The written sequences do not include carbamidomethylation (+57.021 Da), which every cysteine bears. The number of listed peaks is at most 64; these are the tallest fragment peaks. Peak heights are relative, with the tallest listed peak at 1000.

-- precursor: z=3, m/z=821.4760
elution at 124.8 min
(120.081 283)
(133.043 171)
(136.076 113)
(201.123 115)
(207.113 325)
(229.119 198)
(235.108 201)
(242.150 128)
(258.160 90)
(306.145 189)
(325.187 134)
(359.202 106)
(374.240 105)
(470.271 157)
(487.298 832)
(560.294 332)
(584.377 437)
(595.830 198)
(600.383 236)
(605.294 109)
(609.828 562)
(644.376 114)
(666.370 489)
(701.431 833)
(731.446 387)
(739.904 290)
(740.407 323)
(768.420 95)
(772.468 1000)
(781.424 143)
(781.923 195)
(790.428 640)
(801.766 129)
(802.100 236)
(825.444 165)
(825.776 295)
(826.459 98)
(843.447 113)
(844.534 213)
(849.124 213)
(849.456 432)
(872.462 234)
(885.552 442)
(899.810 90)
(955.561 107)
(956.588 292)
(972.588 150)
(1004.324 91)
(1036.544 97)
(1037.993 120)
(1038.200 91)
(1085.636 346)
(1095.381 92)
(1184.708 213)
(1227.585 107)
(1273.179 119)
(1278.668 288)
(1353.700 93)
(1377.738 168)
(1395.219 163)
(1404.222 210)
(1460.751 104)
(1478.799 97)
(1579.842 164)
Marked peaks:
y5 584.377
y6 731.446
a2 207.113
b12 1278.668
F immonium 120.081
y7 844.534
b2 235.108
b3 306.145
b13 1377.738
y8 972.588
y8-NH3 955.561
y3 374.240
b10 1036.544
Best candidate: SFAATISRTTLEVLQLFPINIK
Assignment confidence: 90%
Modified residues: none | Theoretical neutral mass: 2461.3944 Da | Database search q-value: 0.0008 | Order not shown by the fragments: S1-F2, A4-T10, L11-E12, P18-I19, N20-K22

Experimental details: Digestion was done with trypsin. MS instrument: Orbitrap Exploris 480 | fragmentation: HCD.